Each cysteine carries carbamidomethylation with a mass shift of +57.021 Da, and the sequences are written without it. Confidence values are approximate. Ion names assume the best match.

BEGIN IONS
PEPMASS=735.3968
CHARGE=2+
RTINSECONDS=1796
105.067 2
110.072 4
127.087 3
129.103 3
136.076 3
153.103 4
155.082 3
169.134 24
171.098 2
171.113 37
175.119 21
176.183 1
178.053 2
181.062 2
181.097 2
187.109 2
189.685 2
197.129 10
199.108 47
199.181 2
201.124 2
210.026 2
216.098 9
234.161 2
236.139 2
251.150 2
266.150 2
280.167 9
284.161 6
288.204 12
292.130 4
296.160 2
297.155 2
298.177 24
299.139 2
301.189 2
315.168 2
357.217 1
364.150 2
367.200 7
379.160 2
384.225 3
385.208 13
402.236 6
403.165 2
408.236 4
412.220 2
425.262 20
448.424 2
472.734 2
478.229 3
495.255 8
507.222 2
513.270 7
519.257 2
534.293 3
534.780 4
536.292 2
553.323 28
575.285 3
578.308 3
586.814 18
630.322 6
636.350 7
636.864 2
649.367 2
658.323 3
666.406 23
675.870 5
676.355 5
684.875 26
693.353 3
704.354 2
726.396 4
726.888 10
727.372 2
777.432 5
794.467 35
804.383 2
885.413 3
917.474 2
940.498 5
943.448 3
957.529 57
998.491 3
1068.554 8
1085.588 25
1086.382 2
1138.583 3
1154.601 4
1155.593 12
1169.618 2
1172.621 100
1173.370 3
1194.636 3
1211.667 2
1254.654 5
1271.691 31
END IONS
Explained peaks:
y1+	175.119
y2+	288.204
y3+	425.262
y4+	553.323
y5+	666.406
y6+	794.467
y7+	957.529
y8+	1085.588
y9+	1172.621
y9++	586.814
y10+	1271.691
y10++	636.350
y11++	684.875
b2+	199.108
b3+	298.177
b4+	385.208
b5+	513.270
b8+	917.474
y3-NH3+	408.236
y4-NH3+	536.292
y6-NH3+	777.432
y7-NH3+	940.498
y8-NH3+	1068.554
y8-NH3++	534.780
y9-H2O+	1154.601
y9-NH3+	1155.593
y10-NH3+	1254.654
y11-H2O++	675.870
y11-NH3++	676.355
b2-H2O+	181.097
b3-H2O+	280.167
b4-H2O+	367.200
b5-H2O+	495.255
b6-H2O+	658.323
a2+	171.113
a4+	357.217
precursor-H2O++	726.396
precursor-NH3++	726.888
PV-CO internal	169.134
VS internal	187.109
PV internal	197.129
SQ internal	216.098
HL internal	251.150
PVS-H2O internal	266.150
PVS internal	284.161
QY internal	292.130
VSQ-H2O internal	297.155
VSQ internal	315.168
SQY internal	379.160
PVSQ internal	412.220
VSQY internal	478.229
SQYQ internal	507.222
PVSQY internal	575.285
H immonium	110.072
Y immonium	136.076
Call: TPVSQYQIQHLR - 0.99
Calculated mass: 1468.7787 Da
Precursor error: +0.3 ppm
Intensity explained: 87%
Bonds covered: 11 of 11
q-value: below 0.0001
Measured neutral mass: 1468.779 Da

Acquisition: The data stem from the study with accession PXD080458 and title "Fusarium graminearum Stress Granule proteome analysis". The sample derives from Fusarium graminearum. The study characterises heat shock-induced stress granule-like structures in the wheat pathogen Fusarium graminearum, using purification followed by RNA-seq and proteomics. Proteins in the stress granule-enriched fraction were compared with whole-cell lysate under heat shock to find putative stress granule components, such as the mRNA export factor FgYra1. Sample details: extract: stress granule-enriched fraction. Cleaved with trypsin. The instrument used was Q Exactive.